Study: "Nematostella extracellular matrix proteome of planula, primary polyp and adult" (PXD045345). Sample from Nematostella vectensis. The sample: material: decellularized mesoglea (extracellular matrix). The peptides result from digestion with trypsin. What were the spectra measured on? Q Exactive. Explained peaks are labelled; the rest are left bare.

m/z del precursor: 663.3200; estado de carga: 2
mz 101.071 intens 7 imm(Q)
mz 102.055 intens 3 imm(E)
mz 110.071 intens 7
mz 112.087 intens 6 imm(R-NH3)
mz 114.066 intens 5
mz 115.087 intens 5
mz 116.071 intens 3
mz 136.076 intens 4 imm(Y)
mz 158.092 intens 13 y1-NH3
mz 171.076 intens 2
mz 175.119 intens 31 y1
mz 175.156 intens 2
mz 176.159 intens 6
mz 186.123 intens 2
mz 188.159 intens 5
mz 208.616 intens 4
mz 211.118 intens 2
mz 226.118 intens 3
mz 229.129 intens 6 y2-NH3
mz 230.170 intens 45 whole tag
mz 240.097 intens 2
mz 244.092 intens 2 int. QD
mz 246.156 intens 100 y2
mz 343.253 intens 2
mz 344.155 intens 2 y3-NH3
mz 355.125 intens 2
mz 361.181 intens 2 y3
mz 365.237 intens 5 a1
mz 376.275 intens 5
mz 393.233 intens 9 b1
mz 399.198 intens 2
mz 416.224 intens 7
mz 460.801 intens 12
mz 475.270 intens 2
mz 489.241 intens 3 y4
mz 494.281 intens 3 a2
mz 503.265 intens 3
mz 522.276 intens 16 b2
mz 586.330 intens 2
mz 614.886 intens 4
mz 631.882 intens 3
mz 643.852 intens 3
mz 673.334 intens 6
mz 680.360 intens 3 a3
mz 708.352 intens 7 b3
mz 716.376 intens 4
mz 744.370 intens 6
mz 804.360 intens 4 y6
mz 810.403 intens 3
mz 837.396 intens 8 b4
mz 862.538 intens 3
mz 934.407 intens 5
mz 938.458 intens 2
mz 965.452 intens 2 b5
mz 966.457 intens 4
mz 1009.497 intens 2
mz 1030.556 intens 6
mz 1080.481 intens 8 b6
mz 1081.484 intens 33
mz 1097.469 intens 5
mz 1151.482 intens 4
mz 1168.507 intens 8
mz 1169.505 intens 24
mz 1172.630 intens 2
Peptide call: (tmt)-YEWEQDAR [high]
Modified residues: a TMT 6/10/11-plex tag on the N-terminus; Chemical formula: C56[13C]4H85N14[15N]O19; Intensity explained: 58%; Backbone bonds with an ion: 7 of 7; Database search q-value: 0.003; Neutral mass: 1324.625 Da; Order not fixed by the main ion series: none